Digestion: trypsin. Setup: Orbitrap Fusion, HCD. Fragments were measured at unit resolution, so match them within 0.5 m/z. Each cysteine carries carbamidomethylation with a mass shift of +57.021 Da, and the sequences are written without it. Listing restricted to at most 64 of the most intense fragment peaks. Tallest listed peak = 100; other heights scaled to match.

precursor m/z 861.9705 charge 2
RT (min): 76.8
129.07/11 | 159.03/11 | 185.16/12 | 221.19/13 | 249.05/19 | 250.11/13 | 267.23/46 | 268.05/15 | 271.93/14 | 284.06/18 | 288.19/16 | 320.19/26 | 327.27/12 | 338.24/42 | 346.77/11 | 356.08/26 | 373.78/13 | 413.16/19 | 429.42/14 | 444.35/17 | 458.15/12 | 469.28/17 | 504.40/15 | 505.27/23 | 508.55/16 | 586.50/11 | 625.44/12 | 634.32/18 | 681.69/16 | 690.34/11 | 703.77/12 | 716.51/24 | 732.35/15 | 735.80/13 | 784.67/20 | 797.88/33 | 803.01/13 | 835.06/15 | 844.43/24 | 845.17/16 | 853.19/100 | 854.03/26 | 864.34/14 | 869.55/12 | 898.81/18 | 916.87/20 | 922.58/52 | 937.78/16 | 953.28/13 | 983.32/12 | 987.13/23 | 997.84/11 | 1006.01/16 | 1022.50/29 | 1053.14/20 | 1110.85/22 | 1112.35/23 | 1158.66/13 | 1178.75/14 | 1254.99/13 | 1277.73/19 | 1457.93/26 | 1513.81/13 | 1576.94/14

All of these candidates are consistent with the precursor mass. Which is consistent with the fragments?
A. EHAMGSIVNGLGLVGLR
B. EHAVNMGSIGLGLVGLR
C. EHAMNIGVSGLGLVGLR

A; EHAMGSIVNGLGLVGLR. Ion types: b and y; matched: 13 for A, 8 for B and 9 for C.

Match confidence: high
Peak identities: 267.23 -> b2; 288.19 -> y2; 320.19 -> b3-H2O; 327.27 -> y3-H2O; 338.24 -> b3; 444.35 -> y4; 469.28 -> b4; 784.67 -> y8; 797.88 -> y16 2+; 853.19 -> prec-H2O 2+; 898.81 -> y9; 922.58 -> b9-NH3; 997.84 -> y10; 1110.85 -> y11; 1254.99 -> y13; 1576.94 -> y16-NH3